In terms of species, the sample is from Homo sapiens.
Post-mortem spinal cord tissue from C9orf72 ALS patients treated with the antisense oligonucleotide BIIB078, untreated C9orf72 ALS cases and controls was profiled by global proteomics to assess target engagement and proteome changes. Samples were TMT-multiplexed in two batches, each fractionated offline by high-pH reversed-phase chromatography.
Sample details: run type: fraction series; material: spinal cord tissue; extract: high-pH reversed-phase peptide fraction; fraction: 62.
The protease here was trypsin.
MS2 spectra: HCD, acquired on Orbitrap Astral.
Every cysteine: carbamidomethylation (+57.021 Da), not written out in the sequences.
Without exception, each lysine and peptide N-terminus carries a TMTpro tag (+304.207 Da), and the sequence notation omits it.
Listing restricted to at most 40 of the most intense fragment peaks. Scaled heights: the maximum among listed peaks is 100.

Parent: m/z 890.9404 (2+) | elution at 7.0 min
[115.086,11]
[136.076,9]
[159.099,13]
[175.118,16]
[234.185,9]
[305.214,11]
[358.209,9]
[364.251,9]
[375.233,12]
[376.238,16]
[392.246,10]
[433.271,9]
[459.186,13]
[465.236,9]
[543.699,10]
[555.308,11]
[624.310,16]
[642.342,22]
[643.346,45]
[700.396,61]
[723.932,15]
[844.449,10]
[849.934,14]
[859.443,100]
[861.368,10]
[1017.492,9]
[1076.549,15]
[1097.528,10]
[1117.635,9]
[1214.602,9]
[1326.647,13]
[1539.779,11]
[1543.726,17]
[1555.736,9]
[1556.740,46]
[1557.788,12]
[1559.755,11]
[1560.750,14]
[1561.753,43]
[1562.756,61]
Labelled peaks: 175.118 y1+ +R, 375.233 y3+ +SI, 392.246 b1+ +S, 555.308 b2+ +Y, 642.342 b3+ +S, 1017.492 b6+ +PYD, 358.209 y3-NH3+, 700.396 y6-CH4SO+, 364.251 a1+, 136.076 Imm-Y, 305.214 cleaved tag
Best hit: SYSPYDM[Oxidation]LESIR (prob. 0.90)
Chemical formula: C72[13C]7H122N16[15N]2O26S
Calculated mass: 1779.8674 Da
Mass error: -0.6 ppm
Share of listed intensity explained: 24%
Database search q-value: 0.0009
Observed mass: 1779.866 Da
Stretches of unproven order: P4-D6, M7-E9, S10-I11